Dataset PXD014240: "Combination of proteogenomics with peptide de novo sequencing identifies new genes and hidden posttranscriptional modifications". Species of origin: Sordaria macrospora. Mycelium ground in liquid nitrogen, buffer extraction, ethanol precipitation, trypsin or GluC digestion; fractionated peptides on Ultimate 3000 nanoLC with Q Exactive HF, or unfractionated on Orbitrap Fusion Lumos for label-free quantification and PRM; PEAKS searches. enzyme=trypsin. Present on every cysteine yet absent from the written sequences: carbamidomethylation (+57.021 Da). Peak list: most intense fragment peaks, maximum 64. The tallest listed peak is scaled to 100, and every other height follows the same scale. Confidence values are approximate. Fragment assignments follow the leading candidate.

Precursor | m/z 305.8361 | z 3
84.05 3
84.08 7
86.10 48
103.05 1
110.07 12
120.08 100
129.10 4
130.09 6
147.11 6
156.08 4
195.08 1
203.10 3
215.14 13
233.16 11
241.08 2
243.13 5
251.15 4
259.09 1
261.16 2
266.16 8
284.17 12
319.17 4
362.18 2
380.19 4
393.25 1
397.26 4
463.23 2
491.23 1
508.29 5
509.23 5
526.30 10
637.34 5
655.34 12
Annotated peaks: 84.05 (immonium E-18) | 84.08 (immonium K-17) | 86.10 (immonium L/I) | 110.07 (immonium H) | 120.08 (immonium F) | 129.10 (y1-18) | 130.09 (y1-17) | 147.11 (y1) | 215.14 (internal-LE-28) | 233.16 (a2) | 241.08 (internal-EE-18) | 243.13 (internal-LE) | 251.15 (internal-LH) | 259.09 (internal-EE) | 261.16 (b2) | 266.16 (y2-18) | 284.17 (y2) | 319.17 (y5-18^2) | 362.18 (internal-ELH-18) | 380.19 (internal-ELH) | 397.26 (y3) | 508.29 (y4-18) | 509.23 (internal-EELH) | 526.30 (y4) | 637.34 (y5-18) | 655.34 (y5)
Peptide: FLEELHK
Certainty: very high
Other candidates: none close
Theoretical neutral mass: 914.4862 Da
Error: +0.3 ppm
Share of listed intensity explained: 95%
Backbone bonds with an ion: 5 of 6
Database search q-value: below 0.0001
From protein: alpha-glucosidase (SMACR_05780, A0A8S8ZEP9)
Position in protein: 597-603
Protein's organism: Sordaria macrospora
Residues the ladder does not order: F1-L2